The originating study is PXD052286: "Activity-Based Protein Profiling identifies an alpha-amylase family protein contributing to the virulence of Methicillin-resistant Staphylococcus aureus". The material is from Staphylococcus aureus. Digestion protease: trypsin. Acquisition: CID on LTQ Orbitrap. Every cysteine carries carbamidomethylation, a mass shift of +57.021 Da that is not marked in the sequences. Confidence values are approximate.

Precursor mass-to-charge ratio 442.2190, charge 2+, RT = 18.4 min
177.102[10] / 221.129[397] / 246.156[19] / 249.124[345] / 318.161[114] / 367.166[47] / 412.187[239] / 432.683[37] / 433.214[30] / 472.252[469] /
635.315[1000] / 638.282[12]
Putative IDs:
1. TFYPEAR: 95%
Modified residues: none; Elemental formula: C41H58N10O12; Monoisotopic mass: 882.4236 Da; Bonds covered: 3 of 6; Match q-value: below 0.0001; Precursor neutral mass: 882.423 Da; Order not shown by the fragments: T1-F2, P4-E5, A6-R7
Ions assigned: 221.13 [a2], 246.16 [y2], 249.12 [b2], 318.16 [y5^2], 412.19 [b3], 433.21 [p-H2O^2], 472.25 [y4], 635.32 [y5], 638.28 [b5]